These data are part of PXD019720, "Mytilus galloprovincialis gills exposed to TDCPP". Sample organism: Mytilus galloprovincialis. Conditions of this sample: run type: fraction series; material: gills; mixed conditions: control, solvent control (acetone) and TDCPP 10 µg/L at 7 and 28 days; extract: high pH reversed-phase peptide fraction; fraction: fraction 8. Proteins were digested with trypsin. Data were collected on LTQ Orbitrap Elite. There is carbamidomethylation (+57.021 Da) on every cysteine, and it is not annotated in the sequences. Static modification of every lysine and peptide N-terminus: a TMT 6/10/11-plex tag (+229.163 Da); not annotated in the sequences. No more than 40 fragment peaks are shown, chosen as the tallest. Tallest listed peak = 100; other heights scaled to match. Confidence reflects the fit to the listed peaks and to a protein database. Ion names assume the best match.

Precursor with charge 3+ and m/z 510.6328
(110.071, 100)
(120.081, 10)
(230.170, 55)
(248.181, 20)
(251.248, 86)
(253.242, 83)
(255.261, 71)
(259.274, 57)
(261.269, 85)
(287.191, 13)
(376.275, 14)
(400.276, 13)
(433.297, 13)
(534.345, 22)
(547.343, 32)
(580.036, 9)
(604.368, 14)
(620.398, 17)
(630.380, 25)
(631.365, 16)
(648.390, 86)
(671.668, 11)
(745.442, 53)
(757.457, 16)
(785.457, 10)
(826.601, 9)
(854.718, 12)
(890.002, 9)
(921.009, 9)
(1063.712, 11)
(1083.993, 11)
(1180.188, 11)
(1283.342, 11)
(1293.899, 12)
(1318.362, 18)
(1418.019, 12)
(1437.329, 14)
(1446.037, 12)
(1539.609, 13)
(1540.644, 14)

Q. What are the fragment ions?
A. 376.275 -> y1 +K, 433.297 -> y2 +G, 534.345 -> y3 +T, 745.442 -> y5 +PN, 287.191 -> b1 +G, 400.276 -> b2 +L, 547.343 -> b3 +F, 648.390 -> b4 +T, 785.457 -> b5 +H, 631.365 -> y4-NH3, 630.380 -> b4-H2O, 620.398 -> a4, 757.457 -> a5, 110.071 -> Imm-H, 120.081 -> Imm-F, 230.170 -> whole tag

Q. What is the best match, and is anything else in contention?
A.
* GLFTHPNTGK: 99%

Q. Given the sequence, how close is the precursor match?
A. The m/z should be 510.6329 in theory, so the error is -0.1 ppm.

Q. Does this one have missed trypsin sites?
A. The peptide contains none.

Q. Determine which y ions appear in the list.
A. y1, y2, y3 and y5.

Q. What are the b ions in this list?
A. b1, b2, b3, b4 and b5.